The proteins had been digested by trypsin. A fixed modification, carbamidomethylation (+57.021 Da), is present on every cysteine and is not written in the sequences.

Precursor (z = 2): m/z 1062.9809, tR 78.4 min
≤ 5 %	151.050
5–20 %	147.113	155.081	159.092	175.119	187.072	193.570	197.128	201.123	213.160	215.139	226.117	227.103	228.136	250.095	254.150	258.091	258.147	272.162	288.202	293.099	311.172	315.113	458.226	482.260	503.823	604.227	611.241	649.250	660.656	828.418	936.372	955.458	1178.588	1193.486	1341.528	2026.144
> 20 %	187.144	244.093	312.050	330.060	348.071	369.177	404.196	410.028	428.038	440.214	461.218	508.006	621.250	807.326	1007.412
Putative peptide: ADGLTLVDFWAEWCGPCK (99%)
Modifications: only the fixed ones
Elemental formula: C96H137N23O28S2
Precursor error: +1.3 ppm
Backbone bonds with an ion: 11 of 17
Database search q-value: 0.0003
Ion assignments:
  1007.412 y8
  461.218 y4
  807.326 y6
  244.093 b3
  404.196 y3
  621.250 y5
  440.214 b5-H2O
  159.092 W immonium
  187.072 b2
  254.150 int(GLT-H2O)
  458.226 b5
  1193.486 y9
  147.113 y1
  936.372 y7
  604.227 y5-NH3
  272.162 int(GLT)
  315.113 int(CGP)